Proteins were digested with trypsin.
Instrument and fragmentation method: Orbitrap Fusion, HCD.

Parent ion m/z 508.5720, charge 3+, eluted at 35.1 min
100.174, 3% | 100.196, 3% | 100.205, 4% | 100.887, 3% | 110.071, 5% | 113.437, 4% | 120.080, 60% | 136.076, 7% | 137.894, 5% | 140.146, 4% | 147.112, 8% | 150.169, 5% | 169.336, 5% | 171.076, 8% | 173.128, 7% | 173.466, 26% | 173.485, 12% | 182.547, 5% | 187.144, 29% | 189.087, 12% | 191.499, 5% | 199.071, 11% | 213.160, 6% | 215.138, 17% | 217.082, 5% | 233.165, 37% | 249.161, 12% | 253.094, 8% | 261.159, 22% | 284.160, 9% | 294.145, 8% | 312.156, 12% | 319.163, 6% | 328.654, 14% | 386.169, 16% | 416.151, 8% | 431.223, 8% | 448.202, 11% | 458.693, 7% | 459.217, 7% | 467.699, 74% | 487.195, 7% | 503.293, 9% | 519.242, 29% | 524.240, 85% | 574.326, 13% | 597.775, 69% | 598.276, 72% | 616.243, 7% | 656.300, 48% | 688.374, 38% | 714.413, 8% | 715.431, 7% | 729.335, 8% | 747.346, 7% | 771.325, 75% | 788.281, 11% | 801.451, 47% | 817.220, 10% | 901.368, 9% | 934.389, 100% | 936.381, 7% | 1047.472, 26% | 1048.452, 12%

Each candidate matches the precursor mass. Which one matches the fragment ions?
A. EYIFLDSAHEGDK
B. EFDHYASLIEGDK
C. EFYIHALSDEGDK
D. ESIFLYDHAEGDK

D fits best. Compare the matched b and y ions: 5 for A, 3 for B, 3 for C and 14 for D.

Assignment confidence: 99%
Matched peaks:
934.389 y8
524.240 y9^2+
771.325 y7
467.699 y8^2+
598.276 y10^2+ 13C
597.775 y10^2+
120.080 imm(F)
656.300 y6
233.165 int IF-CO
519.242 y5
1047.472 y9
261.159 int IF
386.169 y7^2+
328.654 y6^2+
312.156 b3-H2O
189.087 a2
199.071 b2-H2O
448.202 y4
147.112 y1
253.094 int DH
458.693 y8-H2O^2+
136.076 imm(Y)
487.195 int YDHA
319.163 y3
110.071 imm(H)
217.082 b2